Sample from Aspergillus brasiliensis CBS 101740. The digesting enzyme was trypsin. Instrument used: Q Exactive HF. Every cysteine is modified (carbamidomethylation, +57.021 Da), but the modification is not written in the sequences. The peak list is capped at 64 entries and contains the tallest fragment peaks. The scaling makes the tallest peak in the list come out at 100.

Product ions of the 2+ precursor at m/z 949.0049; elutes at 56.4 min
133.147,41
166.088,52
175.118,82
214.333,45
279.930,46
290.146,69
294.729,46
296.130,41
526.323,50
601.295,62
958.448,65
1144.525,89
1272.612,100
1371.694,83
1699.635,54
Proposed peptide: ALLEVVKDAATGQPVDDR (confidence 90%)
Mods: none
Formula: C81H137N23O29
Precursor error: -0.0 ppm
Backbone bonds with an ion: 7 of 17
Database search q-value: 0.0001
From protein: linoleate 8R-lipoxygenase (ASPBRDRAFT_127895, A0A1L9UH05)
Location: 63-80
Taxon: Aspergillus brasiliensis
Measured neutral mass: 1895.995 Da
Residues the ladder does not order: A1-V5, D8-A9, A10-Q13, P14-D16
What each peak is: 175.12 y1, 290.15 y2, 526.32 b5, 601.30 y5, 958.45 y9, 1144.53 y11, 1272.61 y12, 1371.69 y13